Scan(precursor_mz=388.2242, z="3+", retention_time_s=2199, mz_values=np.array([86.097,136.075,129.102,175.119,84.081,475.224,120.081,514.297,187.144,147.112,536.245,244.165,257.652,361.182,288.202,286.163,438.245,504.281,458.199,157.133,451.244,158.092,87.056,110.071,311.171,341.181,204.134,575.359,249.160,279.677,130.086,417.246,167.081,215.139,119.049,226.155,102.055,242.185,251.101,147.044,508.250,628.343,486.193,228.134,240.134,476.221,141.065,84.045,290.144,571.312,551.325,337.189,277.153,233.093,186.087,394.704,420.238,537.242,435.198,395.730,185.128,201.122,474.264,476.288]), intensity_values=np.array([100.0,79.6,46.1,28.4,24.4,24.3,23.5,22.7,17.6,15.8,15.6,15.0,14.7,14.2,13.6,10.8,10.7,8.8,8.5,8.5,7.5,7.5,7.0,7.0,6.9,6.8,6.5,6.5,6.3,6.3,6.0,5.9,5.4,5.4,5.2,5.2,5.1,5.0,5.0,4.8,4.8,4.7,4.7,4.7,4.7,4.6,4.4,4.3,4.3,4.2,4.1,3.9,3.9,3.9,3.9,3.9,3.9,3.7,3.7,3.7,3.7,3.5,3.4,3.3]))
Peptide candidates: {"VKLYALNADR": "99%"}
Modified residues: none
Elemental formula: C52H87N15O15
Calculated monoisotopic mass: 1161.6506 Da
Explained intensity: 43%
Bond coverage: 5 of 9
Organism: Nasonia vitripennis
Neutral mass: 1161.651 Da
Residues whose order the peaks leave open: V1-A5
What each peak is: 84.08 = Imm-K-NH3, 86.10 = Imm-L/I, 87.06 = Imm-N, 136.08 = Imm-Y, 158.09 = y1-NH3, 175.12 = y1, 290.14 = y2, 361.18 = y3, 458.20 = y4-NH3, 475.22 = y4, 476.29 = int. KLYA, 575.36 = b5

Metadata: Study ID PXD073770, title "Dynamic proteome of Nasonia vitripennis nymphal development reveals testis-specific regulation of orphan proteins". Source species: Nasonia vitripennis. Digestion protease: trypsin. The peptides were measured on Q Exactive HF.